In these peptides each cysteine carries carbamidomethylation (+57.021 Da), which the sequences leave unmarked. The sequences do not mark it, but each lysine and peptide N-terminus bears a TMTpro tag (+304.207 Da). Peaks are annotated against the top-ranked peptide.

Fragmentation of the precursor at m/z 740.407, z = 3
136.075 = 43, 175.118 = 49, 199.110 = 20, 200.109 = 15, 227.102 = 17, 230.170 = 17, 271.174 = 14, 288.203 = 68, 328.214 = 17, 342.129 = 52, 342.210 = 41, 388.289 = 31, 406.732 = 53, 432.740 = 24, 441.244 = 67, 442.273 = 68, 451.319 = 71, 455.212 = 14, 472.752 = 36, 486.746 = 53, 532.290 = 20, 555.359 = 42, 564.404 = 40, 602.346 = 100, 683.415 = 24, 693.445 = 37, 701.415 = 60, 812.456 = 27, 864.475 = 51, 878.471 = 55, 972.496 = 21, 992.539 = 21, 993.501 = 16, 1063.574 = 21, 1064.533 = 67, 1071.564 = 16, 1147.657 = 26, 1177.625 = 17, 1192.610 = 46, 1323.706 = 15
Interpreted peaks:
y1+ +K	451.319
y2+ +I	564.404
y3+ +Q[Deamidated]	693.445
b1+ +H	442.273
b2+ +I	555.359
b3+ +Q	683.415
b3++	342.210
b4+ +E	812.456
b4++	406.732
ID: HIQELSGDNIDQ[Deamidated]IK (98%)
Mods: deamidation on Q12
Theoretical neutral mass: 2218.2091 Da
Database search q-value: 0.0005
Protein match: Uroporphyrinogen-III synthase (Mgu, P10746)
Organism: Homo sapiens
Measured neutral mass: 2218.199 Da

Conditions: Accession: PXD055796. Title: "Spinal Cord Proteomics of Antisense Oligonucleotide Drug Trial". The sample was sourced from Homo sapiens. Sample details: run type: fraction series; material: spinal cord tissue; extract: high-pH reversed-phase peptide fraction; fraction: 58. The digest was prepared with trypsin. Data were collected with HCD fragmentation on Orbitrap Astral.